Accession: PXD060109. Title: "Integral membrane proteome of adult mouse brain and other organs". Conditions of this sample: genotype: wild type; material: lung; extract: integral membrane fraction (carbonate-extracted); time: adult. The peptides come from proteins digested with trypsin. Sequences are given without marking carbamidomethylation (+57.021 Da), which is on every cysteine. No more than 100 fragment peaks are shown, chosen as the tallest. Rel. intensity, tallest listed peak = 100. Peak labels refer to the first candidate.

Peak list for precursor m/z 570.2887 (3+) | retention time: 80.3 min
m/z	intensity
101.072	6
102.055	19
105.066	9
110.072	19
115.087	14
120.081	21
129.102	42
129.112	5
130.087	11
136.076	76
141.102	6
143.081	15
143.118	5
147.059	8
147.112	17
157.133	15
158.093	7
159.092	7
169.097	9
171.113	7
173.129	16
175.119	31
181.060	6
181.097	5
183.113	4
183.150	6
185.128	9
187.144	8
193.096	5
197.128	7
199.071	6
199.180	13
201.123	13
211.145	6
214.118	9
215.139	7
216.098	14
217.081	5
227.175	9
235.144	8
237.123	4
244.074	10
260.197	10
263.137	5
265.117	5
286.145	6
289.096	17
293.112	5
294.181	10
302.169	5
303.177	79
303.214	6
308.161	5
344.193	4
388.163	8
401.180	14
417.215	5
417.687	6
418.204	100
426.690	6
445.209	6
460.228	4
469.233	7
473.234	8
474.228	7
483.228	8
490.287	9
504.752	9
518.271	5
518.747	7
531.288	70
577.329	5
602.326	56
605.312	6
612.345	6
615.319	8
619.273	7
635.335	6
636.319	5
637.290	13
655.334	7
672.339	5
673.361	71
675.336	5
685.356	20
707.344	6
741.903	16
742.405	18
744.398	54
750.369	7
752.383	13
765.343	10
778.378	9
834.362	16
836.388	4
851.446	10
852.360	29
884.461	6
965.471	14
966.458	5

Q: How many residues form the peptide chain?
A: Residue count: 16.

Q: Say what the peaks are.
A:
  418.204 y4
  303.177 y3
  136.076 imm(Y)
  673.361 y7
  531.288 y5
  602.326 y6
  744.398 y8
  175.119 y1
  102.055 imm(E)
  834.362 b7-H2O
  173.129 int(SL-CO)
  157.133 int(LA-CO)
  143.081 int(AA)
  115.087 int(AA-CO)
  216.098 b2
  401.180 y4-NH3
  201.123 int(SL)
  765.343 b6
  214.118 int(AAA)
  185.128 int(LA)
  473.234 b4
  483.228 b8++
  158.093 y1-NH3
  474.228 b8-H2O++
  619.273 b5-NH3
  518.747 b9++
  417.687 b7-H2O++
  101.072 imm(Q)
  426.690 b7++
  199.071 b2-NH3
  265.117 int(EY-CO)
  293.112 int(EY)
  129.112 imm(R)
  217.081 int(ES)
  183.113 int(SL-H2O)
  344.193 b3
  237.123 b4++

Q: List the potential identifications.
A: SQKEYESLAAALN[Deamidated]GAR, probability 99%